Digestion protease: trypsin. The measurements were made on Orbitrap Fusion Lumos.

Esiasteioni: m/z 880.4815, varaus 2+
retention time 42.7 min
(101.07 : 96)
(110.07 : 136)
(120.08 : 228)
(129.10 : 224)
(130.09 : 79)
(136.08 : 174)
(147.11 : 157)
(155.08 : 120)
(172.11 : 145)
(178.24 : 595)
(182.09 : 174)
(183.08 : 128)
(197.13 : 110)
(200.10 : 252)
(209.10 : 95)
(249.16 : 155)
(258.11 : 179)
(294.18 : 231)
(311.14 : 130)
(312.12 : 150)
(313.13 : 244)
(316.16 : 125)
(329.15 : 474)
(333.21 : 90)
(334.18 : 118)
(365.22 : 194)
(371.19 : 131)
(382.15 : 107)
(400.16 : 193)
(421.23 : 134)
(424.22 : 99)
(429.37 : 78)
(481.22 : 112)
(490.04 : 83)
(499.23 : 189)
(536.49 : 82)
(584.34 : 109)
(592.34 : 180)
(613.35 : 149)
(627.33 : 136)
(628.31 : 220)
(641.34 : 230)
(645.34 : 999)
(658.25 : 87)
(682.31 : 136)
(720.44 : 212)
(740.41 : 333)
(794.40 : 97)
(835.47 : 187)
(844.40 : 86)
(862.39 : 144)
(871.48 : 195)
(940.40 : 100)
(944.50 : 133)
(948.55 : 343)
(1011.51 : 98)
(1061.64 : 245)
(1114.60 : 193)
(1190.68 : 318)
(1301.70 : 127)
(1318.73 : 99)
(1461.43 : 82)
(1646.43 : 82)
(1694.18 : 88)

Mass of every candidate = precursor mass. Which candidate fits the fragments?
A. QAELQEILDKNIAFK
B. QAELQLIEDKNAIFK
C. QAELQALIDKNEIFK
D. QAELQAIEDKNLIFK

The answer is A. A count of matched b and y ions gives 12 for A, 9 for B, 6 for C and 6 for D.

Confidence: confident
Interpreted peaks:
- a(1), 101.07
- immonium F, 120.08
- y(1)-18, 129.10
- y(1)-17, 130.09
- y(1), 147.11
- a(2), 172.11
- b(2)-18, 182.09
- b(2)-17, 183.08
- b(2), 200.10
- internal QE, 258.11
- y(2), 294.18
- b(3)-18, 311.14
- b(3)-17, 312.12
- b(3), 329.15
- y(3), 365.22
- internal ELQ, 371.19
- b(4)-18, 424.22
- y(5), 592.34
- b(6)-17, 682.31
- y(6), 720.44
- b(7)-18, 794.40
- y(7), 835.47
- precursor-18^2, 871.48
- y(8), 948.55
- y(9), 1061.64
- y(10), 1190.68
- y(11)-17, 1301.70
- y(11), 1318.73